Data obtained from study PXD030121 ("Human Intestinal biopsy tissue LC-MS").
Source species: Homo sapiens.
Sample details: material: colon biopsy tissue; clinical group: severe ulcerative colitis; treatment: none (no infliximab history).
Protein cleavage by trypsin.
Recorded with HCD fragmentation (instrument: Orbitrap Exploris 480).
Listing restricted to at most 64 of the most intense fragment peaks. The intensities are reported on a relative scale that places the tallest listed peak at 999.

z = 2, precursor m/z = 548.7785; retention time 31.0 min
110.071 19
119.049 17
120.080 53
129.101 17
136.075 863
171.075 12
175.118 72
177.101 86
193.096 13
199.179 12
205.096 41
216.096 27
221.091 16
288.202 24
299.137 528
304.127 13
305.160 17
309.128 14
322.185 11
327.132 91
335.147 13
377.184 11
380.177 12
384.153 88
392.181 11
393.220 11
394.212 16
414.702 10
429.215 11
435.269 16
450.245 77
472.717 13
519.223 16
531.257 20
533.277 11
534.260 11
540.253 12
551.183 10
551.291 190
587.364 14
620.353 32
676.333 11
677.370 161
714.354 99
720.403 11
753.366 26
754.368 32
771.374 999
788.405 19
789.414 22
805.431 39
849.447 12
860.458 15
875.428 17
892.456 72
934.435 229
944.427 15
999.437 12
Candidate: GFSQGGQFLR
Reliability: fairly confident
Lower-ranked matches: -
Mods: none; Precursor mass error: -3.4 ppm; Explained intensity: 15%; Protein match: Palmitoyl-protein thioesterase 1 (PPT1, P50897); Residues: 113-122; Species: Homo sapiens
Explained peaks: {"y1": 175.118, "y2": 288.202, "y3": 435.269, "y5": 620.353, "y6": 677.370, "y7": 805.431, "y8": 892.456, "b2": 205.096, "y7-NH3": 788.405, "y8-NH3": 875.428, "a2": 177.101, "Imm-F": 120.080}